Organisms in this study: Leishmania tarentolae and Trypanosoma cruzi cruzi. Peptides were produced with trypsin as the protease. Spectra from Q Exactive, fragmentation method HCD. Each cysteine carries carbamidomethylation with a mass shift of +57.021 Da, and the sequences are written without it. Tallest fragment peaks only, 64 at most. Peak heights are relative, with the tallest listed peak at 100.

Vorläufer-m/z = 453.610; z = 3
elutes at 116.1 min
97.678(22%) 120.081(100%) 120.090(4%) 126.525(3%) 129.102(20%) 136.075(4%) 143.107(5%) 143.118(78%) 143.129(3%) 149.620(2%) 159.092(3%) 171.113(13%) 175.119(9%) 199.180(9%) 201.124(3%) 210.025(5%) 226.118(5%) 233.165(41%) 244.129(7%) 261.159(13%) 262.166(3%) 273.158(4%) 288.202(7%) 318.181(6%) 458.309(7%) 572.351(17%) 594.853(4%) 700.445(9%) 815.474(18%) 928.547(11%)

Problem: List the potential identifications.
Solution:
- GLFIIDKNGILR - 0.99

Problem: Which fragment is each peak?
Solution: imm. F at 120.081, a2 at 143.118, b2 at 171.113, y1 at 175.119, internal-LF-28 at 233.165, internal-DK at 244.129, internal-LF at 261.159, y2 at 288.202, b3 at 318.181, y4 at 458.309, y5 at 572.351, y10(2+) at 594.853, y6 at 700.445, y7 at 815.474, y8 at 928.547